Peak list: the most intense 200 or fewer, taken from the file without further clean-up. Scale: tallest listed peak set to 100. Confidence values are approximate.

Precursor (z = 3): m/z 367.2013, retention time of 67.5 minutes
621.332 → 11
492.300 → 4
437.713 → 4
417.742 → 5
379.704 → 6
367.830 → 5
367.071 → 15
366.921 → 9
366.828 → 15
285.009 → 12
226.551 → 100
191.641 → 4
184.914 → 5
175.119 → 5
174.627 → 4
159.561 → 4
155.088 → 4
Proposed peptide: LDLHEFLGR
Confidence in the match: high, 99%
Runners-up: -
Formula: C50H78N14O14
Theoretical neutral mass: 1098.5822 Da
Explained intensity: 12%
Backbone bonds with an ion: 4 of 8
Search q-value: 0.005
Measured neutral mass: 1098.582 Da
Fragment assignments:
621.332	y(5)
379.704	y(6)^2
175.119	y(1)
492.300	y(4)

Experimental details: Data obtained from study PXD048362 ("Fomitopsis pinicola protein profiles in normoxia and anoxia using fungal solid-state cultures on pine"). Sampled organism(s): Fomitopsis pinicola. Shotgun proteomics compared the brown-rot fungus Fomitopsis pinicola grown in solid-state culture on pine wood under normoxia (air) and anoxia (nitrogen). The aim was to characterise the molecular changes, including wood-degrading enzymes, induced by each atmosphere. Cleaved with trypsin. Measurements were performed with Orbitrap Exploris 480 as the instrument.